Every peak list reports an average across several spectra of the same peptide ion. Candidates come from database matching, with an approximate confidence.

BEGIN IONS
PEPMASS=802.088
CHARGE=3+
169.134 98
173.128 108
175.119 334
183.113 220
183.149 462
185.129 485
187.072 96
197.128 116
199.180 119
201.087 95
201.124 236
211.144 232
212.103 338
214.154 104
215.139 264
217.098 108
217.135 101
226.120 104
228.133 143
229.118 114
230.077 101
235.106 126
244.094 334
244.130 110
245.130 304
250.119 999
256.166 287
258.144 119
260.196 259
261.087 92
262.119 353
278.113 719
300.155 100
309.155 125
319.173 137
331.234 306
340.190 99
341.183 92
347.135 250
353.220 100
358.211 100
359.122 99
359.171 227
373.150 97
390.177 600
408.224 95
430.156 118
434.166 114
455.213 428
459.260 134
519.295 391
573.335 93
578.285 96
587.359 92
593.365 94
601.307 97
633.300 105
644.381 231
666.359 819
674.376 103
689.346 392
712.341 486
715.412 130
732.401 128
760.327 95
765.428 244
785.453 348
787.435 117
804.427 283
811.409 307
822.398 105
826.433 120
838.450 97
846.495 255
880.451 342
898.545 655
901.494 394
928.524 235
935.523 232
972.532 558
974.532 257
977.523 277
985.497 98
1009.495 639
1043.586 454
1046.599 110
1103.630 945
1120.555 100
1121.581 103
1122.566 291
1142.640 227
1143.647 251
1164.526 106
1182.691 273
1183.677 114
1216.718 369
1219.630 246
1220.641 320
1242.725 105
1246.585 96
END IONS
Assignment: NYSSPPNFGAKVVAAVLNDEALK
How sure: 90%
Mods: none
Formula: C108H170N28O34
Calculated monoisotopic mass: 2403.2434 Da
Ion assignments: 250.12 = a2 | 260.20 = y2 | 261.09 = b2-NH3 | 278.11 = b2 | 309.16 = int. PPN | 331.23 = y3 | 347.14 = b3-H2O | 359.12 = int. NDE | 359.17 = int. PNF | 390.18 = int. NFGA | 430.16 = int. NDEA | 434.17 = b4-H2O | 689.35 = y6 | 760.33 = b7 | 901.49 = y8 | 928.52 = y18++ | 972.53 = y9 | 1142.64 = y11 | 1143.65 = y11 iso1

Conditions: organism=Escherichia coli. The peptide ions were fragmented by HCD.